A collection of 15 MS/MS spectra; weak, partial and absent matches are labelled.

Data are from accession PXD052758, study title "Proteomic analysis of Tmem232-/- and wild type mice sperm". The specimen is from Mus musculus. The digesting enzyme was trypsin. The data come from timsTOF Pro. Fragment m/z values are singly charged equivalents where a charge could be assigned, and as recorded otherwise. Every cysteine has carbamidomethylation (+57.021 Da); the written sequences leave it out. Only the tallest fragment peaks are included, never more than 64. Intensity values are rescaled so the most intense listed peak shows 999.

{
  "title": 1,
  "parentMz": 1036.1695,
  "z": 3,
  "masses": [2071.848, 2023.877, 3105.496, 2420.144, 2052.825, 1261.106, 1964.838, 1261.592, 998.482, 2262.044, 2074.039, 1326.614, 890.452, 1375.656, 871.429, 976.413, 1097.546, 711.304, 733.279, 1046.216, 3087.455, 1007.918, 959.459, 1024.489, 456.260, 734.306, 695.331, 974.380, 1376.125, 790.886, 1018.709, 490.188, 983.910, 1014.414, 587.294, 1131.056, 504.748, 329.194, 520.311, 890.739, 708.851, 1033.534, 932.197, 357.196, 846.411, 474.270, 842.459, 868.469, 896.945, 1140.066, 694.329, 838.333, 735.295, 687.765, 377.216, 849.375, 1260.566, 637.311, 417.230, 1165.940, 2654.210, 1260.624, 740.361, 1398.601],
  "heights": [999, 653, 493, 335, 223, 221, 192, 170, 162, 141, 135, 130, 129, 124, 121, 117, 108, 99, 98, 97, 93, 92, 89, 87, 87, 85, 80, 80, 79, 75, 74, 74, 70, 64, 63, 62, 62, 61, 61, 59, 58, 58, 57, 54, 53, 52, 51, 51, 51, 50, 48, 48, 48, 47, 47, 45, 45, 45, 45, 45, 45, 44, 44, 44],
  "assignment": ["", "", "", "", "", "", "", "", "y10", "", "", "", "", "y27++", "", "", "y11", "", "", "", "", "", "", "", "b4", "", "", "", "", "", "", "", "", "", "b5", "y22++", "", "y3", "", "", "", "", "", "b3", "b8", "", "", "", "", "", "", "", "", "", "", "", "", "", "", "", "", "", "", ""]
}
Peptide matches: {"LGWVMTSADLNQDGHGDLVVGAPGYSHPGR": "60%", "none of these": "40%"}
Precursor neutral mass: 3105.487 Da

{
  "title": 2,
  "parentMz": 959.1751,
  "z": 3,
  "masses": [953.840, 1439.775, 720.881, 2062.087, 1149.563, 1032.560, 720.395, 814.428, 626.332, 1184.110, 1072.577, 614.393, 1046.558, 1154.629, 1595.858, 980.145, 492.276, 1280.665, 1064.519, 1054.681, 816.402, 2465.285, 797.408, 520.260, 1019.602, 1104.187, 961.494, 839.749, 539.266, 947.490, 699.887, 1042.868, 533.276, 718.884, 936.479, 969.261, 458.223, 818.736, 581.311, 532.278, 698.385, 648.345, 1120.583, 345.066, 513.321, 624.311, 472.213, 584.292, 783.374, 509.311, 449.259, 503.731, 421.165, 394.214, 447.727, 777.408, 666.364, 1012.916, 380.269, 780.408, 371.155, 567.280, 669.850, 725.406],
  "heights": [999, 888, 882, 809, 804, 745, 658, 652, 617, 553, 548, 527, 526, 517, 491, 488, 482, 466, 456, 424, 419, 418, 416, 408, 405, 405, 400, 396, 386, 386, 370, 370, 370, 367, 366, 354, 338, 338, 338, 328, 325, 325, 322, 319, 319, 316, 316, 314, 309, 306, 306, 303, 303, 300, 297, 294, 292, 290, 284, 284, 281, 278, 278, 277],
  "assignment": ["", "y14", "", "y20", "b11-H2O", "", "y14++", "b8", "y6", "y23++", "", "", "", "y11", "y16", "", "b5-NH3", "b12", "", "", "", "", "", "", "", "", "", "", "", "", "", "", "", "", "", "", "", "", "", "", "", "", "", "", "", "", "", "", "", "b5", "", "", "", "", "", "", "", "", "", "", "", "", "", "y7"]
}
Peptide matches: {"QPIAVSSMPQQIGVPTSSLTQVVHSAGR": "90%"}
Bond coverage: 7 of 27
Precursor neutral mass: 2874.503 Da

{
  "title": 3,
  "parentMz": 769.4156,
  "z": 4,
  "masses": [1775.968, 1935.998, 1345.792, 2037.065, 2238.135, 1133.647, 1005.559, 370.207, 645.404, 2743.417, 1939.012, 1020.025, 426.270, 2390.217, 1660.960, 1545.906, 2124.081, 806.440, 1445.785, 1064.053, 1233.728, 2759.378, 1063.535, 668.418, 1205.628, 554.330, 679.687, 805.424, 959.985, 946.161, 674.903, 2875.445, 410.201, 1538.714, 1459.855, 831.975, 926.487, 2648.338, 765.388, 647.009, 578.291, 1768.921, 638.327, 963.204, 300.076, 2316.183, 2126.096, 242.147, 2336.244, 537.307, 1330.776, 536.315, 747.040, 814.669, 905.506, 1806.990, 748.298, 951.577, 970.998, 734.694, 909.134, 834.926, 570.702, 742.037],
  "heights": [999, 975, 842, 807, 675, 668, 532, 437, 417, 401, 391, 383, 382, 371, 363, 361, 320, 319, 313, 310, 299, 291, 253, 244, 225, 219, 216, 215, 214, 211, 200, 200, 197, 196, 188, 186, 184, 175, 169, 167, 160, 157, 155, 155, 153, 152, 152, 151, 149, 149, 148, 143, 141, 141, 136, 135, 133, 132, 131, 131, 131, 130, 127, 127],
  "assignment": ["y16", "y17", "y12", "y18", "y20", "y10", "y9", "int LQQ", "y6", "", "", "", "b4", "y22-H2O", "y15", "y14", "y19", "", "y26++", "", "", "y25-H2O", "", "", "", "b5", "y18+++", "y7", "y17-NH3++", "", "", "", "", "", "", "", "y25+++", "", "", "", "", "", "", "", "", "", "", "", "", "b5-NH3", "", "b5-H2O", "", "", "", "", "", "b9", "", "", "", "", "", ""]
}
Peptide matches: {"AILQQLGLNSTCDDSILVKTVCGVVSKR": "99%"}
Bond coverage: 16 of 27
Precursor neutral mass: 3073.633 Da

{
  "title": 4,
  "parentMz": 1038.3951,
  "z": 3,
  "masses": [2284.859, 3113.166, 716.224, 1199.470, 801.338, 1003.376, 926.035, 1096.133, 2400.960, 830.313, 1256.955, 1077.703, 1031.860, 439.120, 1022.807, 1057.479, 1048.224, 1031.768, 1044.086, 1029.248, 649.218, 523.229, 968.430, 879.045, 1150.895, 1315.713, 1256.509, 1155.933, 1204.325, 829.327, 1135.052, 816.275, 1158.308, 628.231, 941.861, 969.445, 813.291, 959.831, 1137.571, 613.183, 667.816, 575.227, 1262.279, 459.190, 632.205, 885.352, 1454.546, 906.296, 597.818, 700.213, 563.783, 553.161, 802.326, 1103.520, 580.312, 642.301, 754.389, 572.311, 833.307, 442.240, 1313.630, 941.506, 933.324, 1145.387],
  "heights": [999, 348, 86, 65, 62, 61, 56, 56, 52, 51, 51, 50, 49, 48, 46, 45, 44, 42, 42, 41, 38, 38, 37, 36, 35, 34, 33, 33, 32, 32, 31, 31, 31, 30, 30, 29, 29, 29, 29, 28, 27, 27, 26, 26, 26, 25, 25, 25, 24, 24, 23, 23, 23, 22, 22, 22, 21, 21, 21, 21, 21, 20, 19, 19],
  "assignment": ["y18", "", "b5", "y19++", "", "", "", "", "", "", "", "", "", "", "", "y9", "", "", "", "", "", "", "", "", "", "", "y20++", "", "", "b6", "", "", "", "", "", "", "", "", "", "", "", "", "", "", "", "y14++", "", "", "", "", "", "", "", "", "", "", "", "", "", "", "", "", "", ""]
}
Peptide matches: {"YDYCNIPECEEECMYCSGEKYEGK": "60%", "none of these": "40%"}
Precursor neutral mass: 3112.163 Da

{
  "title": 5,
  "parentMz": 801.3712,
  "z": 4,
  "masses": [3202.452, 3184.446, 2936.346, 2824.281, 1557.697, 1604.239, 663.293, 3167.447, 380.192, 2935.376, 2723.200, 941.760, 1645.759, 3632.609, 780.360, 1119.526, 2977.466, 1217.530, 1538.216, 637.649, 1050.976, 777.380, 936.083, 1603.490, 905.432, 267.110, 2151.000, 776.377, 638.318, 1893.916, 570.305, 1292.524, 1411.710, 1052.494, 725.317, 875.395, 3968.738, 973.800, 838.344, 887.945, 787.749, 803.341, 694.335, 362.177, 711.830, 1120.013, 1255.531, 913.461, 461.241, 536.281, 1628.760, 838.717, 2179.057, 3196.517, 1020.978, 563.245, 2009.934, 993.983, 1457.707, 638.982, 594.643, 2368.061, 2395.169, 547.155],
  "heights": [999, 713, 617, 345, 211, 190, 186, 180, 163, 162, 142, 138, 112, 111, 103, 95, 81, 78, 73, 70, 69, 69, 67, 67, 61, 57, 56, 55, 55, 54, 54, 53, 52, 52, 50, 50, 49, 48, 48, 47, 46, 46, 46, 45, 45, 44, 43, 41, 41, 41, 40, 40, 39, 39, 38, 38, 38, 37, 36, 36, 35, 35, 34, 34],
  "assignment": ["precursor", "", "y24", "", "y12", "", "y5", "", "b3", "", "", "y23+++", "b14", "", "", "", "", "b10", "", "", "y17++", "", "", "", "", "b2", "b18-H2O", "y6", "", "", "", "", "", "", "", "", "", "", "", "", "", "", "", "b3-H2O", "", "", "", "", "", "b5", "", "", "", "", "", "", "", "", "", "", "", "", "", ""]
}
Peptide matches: {"EHIVGYHEHDSLLDHKEEEELTEEER": "90%"}
Bond coverage: 8 of 25
Precursor neutral mass: 3201.456 Da

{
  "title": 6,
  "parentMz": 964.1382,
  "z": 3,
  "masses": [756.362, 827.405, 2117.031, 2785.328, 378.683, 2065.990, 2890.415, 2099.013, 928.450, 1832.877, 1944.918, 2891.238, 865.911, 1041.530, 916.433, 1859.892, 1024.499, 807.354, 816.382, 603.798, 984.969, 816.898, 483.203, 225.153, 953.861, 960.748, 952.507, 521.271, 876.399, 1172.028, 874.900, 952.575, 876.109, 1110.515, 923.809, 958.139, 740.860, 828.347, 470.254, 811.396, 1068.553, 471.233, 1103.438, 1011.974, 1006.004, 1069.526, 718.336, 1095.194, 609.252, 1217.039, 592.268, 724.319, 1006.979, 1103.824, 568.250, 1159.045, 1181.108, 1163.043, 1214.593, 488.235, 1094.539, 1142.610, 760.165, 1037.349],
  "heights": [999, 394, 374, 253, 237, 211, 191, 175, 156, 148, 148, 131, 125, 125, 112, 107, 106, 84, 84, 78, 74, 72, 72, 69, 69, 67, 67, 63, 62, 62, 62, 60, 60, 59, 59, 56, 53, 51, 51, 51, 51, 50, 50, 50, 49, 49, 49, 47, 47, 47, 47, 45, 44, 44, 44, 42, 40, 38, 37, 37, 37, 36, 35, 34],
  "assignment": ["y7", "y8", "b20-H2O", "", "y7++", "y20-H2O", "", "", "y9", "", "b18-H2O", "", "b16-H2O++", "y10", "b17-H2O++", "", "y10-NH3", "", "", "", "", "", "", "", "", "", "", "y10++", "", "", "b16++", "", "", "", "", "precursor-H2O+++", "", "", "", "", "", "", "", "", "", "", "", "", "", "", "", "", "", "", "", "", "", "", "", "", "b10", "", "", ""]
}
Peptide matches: {"PAHMLQEISSSYTTTTTITAPPSGNER": "60%", "none of these": "40%"}
Precursor neutral mass: 2889.393 Da

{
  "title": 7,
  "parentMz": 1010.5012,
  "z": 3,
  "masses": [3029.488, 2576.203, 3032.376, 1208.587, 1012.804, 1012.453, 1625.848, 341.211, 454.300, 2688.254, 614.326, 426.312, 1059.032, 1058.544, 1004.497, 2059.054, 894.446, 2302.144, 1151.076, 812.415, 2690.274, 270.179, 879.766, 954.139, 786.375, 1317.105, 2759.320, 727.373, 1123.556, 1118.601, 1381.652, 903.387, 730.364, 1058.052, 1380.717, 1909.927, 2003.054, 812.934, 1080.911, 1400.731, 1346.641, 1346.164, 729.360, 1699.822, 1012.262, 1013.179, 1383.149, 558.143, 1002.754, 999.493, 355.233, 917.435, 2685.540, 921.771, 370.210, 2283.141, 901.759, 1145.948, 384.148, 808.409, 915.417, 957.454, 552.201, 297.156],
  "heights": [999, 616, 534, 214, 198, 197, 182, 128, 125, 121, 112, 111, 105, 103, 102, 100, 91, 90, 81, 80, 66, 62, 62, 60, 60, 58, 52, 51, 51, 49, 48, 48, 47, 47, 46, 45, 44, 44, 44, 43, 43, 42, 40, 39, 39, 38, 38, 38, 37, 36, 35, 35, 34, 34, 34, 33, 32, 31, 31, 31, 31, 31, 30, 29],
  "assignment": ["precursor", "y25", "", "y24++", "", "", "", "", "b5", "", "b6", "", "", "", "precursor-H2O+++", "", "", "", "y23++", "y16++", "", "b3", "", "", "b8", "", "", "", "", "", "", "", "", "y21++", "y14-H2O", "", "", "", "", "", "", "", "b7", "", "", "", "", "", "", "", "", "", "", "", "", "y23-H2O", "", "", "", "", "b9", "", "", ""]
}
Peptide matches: {"GLVALCDGEGGTLYPQGSHLLLGMGSAPMK": "60%", "none of these": "40%"}
Precursor neutral mass: 3028.482 Da

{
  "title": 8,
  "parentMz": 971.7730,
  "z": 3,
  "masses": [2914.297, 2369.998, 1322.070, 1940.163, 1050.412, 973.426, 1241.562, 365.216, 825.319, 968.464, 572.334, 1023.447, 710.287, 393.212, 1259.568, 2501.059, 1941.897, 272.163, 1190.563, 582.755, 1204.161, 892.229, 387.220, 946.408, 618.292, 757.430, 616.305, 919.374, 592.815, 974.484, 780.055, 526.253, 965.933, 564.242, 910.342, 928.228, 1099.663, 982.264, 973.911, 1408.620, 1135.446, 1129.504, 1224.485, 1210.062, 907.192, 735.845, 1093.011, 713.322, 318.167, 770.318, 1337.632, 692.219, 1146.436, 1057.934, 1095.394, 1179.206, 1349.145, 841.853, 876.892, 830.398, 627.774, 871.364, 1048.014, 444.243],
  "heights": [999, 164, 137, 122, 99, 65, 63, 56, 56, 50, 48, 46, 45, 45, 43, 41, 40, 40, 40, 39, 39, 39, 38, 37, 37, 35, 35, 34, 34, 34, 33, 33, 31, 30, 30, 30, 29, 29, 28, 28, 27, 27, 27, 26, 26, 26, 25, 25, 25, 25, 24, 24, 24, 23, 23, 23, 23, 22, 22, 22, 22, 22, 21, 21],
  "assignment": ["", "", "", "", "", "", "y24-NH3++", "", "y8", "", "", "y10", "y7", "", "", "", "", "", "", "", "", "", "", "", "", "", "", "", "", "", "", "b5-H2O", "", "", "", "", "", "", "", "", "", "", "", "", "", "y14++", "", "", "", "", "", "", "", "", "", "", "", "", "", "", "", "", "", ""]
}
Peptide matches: {"VTDVEATDTNNPSVNYGIVVDCGSSGSR": "60%", "none of these": "40%"}
Precursor neutral mass: 2912.297 Da

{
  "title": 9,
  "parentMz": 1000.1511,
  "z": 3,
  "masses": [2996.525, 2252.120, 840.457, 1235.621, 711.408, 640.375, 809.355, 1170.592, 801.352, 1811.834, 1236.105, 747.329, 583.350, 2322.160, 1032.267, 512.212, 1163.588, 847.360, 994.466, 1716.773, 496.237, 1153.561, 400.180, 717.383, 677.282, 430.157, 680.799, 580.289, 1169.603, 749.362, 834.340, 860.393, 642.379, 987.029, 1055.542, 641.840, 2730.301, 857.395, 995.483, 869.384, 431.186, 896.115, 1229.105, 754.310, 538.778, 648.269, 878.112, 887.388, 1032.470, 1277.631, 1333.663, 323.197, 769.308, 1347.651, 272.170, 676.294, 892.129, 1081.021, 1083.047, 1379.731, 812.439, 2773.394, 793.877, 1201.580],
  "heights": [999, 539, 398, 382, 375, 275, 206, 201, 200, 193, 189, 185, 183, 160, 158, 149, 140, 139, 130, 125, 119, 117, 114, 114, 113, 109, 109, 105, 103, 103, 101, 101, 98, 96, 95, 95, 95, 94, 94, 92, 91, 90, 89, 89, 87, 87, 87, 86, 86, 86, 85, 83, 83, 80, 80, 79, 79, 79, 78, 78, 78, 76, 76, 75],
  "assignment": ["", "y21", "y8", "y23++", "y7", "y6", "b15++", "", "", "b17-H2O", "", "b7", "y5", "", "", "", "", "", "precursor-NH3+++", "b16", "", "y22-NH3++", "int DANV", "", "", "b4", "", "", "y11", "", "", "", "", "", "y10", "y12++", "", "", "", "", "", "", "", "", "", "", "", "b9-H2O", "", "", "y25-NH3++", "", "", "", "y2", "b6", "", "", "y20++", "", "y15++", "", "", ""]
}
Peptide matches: {"EDANVFASAMMHALEVLNSQEAGPTLPR": "99%"}
Bond coverage: 15 of 27
Precursor neutral mass: 2997.431 Da

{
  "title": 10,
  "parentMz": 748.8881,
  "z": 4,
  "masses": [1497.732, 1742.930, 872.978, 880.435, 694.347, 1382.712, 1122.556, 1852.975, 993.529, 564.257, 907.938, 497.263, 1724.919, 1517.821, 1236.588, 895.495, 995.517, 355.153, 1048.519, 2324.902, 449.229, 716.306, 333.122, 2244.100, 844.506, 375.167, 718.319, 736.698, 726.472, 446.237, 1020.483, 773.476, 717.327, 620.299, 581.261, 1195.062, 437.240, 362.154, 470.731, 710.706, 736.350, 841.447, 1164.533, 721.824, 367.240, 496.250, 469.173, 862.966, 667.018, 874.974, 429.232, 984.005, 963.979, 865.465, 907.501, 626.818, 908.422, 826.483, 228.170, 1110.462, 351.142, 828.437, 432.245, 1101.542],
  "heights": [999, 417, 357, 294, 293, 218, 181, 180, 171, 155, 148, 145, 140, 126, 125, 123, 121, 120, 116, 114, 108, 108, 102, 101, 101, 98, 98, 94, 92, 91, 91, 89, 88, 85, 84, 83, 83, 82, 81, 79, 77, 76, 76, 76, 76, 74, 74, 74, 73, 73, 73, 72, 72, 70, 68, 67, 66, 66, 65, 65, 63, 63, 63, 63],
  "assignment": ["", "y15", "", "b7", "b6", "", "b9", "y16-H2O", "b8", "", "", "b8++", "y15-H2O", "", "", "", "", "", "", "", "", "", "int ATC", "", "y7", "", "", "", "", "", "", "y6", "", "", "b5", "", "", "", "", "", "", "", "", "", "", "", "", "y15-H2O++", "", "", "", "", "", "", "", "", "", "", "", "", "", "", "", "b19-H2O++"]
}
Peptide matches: {"NIDHTLWLEQPENIATCIALRPYPK": "90%"}
Bond coverage: 8 of 24
Precursor neutral mass: 2991.523 Da

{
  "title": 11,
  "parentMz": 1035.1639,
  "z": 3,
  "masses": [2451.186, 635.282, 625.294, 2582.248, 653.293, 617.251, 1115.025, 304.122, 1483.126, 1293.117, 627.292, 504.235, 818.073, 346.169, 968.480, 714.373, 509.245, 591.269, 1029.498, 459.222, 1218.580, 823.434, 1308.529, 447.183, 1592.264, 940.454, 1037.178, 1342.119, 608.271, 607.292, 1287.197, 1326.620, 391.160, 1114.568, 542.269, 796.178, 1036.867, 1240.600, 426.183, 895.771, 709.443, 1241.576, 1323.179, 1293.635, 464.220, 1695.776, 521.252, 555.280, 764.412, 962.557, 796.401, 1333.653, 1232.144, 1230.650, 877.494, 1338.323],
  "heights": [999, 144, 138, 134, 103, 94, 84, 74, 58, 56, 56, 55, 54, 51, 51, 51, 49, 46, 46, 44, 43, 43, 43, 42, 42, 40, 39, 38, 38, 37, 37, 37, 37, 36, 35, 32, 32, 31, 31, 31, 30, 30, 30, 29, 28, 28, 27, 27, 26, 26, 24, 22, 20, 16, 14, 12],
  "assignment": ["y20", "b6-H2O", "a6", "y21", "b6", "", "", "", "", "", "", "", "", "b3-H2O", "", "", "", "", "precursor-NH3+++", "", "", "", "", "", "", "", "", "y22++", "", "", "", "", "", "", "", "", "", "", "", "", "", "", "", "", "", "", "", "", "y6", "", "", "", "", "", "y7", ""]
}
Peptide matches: {"LSYGTMPQFFQYQVTSTSCLNPLHQR": "60%", "none of these": "40%"}
Precursor neutral mass: 3102.470 Da

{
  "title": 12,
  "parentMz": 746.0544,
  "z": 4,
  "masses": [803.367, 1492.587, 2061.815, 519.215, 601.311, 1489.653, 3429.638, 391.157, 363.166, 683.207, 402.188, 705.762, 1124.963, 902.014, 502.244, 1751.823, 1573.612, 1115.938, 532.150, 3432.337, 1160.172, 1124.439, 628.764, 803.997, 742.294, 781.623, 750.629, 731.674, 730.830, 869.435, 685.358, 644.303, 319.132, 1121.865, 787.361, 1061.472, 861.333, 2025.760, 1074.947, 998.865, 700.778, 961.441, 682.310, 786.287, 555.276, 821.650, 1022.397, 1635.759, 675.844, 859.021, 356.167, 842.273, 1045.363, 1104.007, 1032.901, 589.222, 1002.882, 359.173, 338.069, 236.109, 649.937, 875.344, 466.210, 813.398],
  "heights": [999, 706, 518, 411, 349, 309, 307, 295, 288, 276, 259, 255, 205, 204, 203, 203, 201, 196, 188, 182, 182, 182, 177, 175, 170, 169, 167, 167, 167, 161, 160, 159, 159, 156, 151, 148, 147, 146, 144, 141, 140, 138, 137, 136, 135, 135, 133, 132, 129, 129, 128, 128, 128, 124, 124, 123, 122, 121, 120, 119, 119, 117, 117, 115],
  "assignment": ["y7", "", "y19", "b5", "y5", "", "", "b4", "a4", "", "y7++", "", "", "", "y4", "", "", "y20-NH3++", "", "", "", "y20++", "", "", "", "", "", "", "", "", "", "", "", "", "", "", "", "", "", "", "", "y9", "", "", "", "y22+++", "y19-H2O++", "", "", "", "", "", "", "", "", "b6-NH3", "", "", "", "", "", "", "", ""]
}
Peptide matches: {"AGDFQSQWDDDAHEDESSSASDVMSHK": "90%"}
Bond coverage: 8 of 26
Precursor neutral mass: 2980.188 Da

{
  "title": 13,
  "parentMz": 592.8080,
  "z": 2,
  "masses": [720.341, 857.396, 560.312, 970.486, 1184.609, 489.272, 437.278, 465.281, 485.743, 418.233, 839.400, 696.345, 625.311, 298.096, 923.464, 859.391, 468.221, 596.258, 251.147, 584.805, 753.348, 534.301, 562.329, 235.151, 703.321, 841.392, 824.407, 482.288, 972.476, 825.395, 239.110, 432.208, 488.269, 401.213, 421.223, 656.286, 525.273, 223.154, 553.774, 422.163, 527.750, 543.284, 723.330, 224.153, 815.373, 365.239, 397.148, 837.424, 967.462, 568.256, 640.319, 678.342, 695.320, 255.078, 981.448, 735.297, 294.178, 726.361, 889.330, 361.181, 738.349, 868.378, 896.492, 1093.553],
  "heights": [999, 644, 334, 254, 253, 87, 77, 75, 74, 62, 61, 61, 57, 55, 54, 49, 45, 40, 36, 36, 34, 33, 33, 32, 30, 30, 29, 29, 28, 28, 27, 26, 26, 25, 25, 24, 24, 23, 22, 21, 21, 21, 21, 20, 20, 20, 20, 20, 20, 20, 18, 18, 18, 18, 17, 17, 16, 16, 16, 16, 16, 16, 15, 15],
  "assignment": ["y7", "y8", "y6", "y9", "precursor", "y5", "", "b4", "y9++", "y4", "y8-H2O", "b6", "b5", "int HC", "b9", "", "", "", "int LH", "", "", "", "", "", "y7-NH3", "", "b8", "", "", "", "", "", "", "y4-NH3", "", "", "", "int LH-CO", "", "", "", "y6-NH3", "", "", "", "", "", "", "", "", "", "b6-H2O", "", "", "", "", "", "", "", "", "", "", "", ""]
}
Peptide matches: {"TLLHCAAGVSR": "99%"}
Bond coverage: 8 of 10
Precursor neutral mass: 1183.601 Da

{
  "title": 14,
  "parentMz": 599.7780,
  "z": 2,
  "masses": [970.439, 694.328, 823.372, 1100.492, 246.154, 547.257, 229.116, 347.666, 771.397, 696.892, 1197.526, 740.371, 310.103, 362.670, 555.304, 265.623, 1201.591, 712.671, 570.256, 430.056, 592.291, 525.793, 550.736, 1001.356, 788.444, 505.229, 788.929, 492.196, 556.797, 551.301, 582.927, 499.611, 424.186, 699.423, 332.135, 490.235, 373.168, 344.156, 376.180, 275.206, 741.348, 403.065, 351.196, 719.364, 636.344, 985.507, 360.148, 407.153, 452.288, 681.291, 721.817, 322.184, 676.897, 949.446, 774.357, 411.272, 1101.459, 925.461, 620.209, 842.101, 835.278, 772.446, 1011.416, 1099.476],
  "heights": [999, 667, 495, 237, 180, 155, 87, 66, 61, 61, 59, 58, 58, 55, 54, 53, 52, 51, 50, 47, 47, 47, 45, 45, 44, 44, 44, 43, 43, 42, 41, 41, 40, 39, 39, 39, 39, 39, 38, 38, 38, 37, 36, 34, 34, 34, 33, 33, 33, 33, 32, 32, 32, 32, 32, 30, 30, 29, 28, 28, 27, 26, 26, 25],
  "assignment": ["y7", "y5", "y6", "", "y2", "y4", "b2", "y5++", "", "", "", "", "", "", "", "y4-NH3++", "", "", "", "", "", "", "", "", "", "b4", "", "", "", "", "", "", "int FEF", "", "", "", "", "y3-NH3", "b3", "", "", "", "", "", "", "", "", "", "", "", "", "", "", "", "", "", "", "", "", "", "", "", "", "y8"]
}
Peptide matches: {"VEFEFWDAR": "99%"}
Bond coverage: 6 of 8
Precursor neutral mass: 1197.541 Da

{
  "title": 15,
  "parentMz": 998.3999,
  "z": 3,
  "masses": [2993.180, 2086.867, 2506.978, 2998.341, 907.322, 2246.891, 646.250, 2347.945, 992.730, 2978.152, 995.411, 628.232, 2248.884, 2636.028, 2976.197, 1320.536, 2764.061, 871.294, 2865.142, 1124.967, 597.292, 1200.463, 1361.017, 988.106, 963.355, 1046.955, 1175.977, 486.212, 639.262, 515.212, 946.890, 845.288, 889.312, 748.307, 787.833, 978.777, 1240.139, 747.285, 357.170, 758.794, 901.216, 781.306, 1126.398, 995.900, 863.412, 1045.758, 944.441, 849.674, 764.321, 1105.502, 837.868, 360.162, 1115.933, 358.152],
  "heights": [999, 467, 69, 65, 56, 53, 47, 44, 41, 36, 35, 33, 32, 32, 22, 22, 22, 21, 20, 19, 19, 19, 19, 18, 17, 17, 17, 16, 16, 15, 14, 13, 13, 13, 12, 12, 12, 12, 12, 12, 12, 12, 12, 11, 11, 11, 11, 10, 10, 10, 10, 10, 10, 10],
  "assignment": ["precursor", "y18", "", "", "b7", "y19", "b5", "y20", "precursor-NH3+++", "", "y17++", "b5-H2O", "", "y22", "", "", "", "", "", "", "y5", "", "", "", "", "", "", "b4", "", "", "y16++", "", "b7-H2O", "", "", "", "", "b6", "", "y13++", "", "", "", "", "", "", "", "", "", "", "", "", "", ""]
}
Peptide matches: {"EVEQCTCPPGYRGPSCQDCDTGYTR": "90%"}
Bond coverage: 9 of 24
Precursor neutral mass: 2992.178 Da